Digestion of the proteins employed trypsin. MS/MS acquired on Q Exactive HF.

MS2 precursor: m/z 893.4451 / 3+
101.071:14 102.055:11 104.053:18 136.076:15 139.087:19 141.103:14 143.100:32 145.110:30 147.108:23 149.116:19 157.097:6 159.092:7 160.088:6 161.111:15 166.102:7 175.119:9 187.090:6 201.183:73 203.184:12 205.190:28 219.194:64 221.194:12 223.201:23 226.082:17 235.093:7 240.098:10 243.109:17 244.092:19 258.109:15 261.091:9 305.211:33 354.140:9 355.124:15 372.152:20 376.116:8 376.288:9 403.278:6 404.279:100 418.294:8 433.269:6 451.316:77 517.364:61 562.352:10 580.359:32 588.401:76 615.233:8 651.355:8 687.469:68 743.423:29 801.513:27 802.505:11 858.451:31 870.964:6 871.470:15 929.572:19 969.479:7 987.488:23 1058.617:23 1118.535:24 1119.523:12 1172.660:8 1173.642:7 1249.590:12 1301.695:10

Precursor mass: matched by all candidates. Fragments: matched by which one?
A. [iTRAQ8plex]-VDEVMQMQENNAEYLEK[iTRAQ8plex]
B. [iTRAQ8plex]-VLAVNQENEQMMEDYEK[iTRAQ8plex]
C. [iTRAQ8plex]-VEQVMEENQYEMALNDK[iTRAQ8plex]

B - [iTRAQ8plex]-VLAVNQENEQMMEDYEK[iTRAQ8plex]. Matched b and y ions: 3 for A, 15 for B and 2 for C.

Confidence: high
Annotation:
| m/z | ion |
|---|---|
| 451.32 | y1 |
| 580.36 | y2 |
| 743.42 | y3 |
| 858.45 | y4 |
| 987.49 | y5 |
| 1118.54 | y6 |
| 404.28 | b1 |
| 517.36 | b2 |
| 588.40 | b3 |
| 687.47 | b4 |
| 801.51 | b5 |
| 929.57 | b6 |
| 1058.62 | b7 |
| 1172.66 | b8 |
| 1301.70 | b9 |
| 562.35 | y2-H2O |
| 969.48 | y5-H2O |
| 376.29 | a1 |
| 226.08 | EN-H2O internal |
| 240.10 | QE-H2O internal |
| 243.11 | NQ internal |
| 244.09 | EN internal |
| 258.11 | QE internal |
| 261.09 | ME internal |
| 354.14 | NQE-H2O internal |
| 372.15 | NQE internal |
| 376.12 | MED internal |
| 101.07 | immonium Q |
| 102.06 | immonium E |
| 104.05 | immonium M |
| 136.08 | immonium Y |
| 305.21 | tag ion |